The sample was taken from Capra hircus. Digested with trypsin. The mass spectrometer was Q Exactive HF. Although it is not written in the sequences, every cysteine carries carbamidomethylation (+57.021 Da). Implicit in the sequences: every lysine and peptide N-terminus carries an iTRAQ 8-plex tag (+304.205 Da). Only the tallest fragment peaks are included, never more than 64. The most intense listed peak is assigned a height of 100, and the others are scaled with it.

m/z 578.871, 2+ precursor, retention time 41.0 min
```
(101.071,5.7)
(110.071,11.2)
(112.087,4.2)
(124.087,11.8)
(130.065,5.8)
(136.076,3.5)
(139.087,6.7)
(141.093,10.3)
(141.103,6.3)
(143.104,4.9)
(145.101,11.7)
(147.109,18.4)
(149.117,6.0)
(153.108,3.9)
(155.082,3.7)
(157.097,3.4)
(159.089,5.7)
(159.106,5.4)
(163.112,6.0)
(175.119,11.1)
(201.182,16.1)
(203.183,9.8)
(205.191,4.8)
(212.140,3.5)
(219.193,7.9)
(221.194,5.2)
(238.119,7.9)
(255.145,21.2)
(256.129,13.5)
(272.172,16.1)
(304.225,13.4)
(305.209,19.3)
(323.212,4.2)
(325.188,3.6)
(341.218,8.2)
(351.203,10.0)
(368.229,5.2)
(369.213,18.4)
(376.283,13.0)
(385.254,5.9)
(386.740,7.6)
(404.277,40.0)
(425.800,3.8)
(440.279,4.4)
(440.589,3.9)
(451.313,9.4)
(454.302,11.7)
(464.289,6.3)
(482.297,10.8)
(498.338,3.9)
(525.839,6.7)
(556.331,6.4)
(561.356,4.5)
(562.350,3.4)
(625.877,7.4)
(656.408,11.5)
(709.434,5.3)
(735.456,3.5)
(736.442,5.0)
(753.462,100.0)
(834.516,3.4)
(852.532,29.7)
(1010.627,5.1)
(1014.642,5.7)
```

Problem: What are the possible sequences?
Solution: VPGTLLPR
Certainty: 0.99

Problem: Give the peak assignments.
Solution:
y1 175.119
y2 272.172
y3 385.254
y4 498.338
y6 656.408
y7 753.462
b1 404.277
y2-17 255.145
y3-17 368.229
y7-18 735.456
y7-17 736.442
a1 376.283
int. PGT-18 238.119
int. PGT 256.129
int. PGTL 369.213
int. PGTLL 482.297
immonium R-17 112.087

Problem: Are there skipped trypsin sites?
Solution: Count: 0.